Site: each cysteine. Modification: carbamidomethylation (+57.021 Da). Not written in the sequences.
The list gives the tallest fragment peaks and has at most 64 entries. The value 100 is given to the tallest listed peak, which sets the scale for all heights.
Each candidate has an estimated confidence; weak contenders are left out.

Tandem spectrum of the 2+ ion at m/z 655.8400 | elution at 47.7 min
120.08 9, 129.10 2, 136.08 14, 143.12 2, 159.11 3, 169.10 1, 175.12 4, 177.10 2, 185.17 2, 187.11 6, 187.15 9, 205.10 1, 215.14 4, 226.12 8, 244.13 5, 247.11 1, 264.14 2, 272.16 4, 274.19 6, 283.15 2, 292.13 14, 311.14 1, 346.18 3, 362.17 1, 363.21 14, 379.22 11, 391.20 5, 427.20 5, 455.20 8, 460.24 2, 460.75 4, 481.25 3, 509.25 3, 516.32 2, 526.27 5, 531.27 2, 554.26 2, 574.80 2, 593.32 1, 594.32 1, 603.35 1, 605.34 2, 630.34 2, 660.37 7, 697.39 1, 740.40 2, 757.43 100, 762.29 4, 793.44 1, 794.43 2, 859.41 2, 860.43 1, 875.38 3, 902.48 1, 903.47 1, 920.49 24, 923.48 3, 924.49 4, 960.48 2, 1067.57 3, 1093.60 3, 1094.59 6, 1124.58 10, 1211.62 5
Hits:
* VSGFYPGSIEVR 0.90
Mods: none
Calculated mass: 1309.6667 Da
Fragment ions: F immonium = 120.08 | Y immonium = 136.08 | a2 = 159.11 | b2-H2O = 169.10 | y1 = 175.12 | internal GF-CO = 177.10 | b2 = 187.11 | internal GF = 205.10 | b3-H2O = 226.12 | b3 = 244.13 | y2 = 274.19 | internal FY-CO = 283.15 | internal SGF = 292.13 | internal FY = 311.14 | a4 = 363.21 | y7²⁺ = 379.22 | b4 = 391.20 | internal SGFY = 455.20 | y8²⁺ = 460.75 | y4 = 516.32 | a5 = 526.27 | b5 = 554.26 | y5 = 603.35 | y6 = 660.37 | y7-NH3 = 740.40 | y7 = 757.43 | y8-H2O = 902.48 | y8-NH3 = 903.47 | y8 = 920.49 | y9 = 1067.57 | y10 = 1124.58 | y11 = 1211.62

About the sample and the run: Organism of origin: Homo sapiens. Acquired with HCD fragmentation.